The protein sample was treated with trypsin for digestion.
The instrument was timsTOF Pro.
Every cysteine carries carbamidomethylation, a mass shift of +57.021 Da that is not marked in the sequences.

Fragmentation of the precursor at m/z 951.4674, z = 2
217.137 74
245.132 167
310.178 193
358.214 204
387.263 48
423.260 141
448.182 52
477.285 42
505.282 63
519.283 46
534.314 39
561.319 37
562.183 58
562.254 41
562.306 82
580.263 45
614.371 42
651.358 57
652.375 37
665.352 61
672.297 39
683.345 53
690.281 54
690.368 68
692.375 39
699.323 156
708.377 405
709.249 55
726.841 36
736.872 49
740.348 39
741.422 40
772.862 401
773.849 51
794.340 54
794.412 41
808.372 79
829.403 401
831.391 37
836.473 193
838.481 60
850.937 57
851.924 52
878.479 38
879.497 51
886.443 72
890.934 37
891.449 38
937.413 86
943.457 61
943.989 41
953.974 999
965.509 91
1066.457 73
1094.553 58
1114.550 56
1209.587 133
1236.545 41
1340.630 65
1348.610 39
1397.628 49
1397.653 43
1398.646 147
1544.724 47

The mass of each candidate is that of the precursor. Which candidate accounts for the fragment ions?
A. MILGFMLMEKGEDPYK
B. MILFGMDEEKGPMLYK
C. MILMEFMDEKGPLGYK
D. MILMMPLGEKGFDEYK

B (MILFGMDEEKGPMLYK).

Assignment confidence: 99%
Ions assigned: 217.137 a2, 245.132 b2, 310.178 y2, 358.214 b3, 423.260 y3, 505.282 b4, 534.314 a5, 562.306 b5, 651.358 y5, 699.323 y12^2, 708.377 y6, 740.348 b13^2, 772.862 y13^2, 808.372 b7, 829.403 y14^2, 836.473 y7, 937.413 b8, 965.509 y8, 1066.457 b9, 1094.553 y9, 1209.587 y10, 1340.630 y11, 1348.610 b12, 1397.653 y12, 1544.724 y13